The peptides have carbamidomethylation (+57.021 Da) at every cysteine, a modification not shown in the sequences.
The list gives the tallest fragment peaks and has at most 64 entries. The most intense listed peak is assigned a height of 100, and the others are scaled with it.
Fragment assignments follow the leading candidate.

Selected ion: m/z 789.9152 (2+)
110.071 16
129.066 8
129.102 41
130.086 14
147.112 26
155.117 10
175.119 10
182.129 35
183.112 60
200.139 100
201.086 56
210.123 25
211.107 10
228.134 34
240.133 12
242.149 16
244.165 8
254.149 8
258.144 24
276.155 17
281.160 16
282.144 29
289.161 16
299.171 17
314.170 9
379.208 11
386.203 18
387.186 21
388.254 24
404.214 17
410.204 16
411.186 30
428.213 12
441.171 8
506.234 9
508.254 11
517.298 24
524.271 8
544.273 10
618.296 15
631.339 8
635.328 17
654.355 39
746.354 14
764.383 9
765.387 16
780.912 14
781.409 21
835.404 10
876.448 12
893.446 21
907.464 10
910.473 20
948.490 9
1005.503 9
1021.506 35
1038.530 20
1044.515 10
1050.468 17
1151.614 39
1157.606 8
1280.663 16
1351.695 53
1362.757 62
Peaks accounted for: H immonium = 110.071, y1-H2O = 129.102, y1-NH3 = 130.086, y1 = 147.112, a2 = 200.139, internal AE = 201.086, b2-H2O = 210.123, b2-NH3 = 211.107, b2 = 228.134, internal LQ = 242.149, y2-H2O = 258.144, y2 = 276.155, b3-H2O = 281.160, b3-NH3 = 282.144, b3 = 299.171, internal AEL = 314.170, internal QHL = 379.208, y3-H2O = 386.203, y3-NH3 = 387.186, y3 = 404.214, b4-H2O = 410.204, b4-NH3 = 411.186, b4 = 428.213, internal HLQE = 508.254, y4 = 517.298, b5-NH3 = 524.271, y5 = 654.355, y6-NH3 = 765.387, prec-H2O++ = 780.912, prec-H2O++ isotope = 781.409, y7-NH3 = 893.446, b8-H2O = 907.464, y7 = 910.473, y8-NH3 = 1021.506, y8 = 1038.530, b9-H2O = 1044.515, y9 = 1151.614, b10-H2O = 1157.606, y10 = 1280.663, y11 = 1351.695
Putative peptide: QVAELQQQHLQEK 0.99
Modifications: none | Chemical formula: C67H111N21O23 | Cleavages seen: 10 of 12 | Measured neutral mass: 1577.816 Da | Order not fixed by the main ion series: Q1-V2

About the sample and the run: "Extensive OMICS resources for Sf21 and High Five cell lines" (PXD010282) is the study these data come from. The study covers Spodoptera frugiperda and Trichoplusia ni. Recorded for this sample: strain: Sf21; material: cells; extract: tryptic peptides, high pH reversed-phase prefractionated; method: MaxQuant Andromeda peak list, HCD FTMS. The protein sample was treated with trypsin for digestion. Charge deconvolution was applied to those fragments whose charge was readable.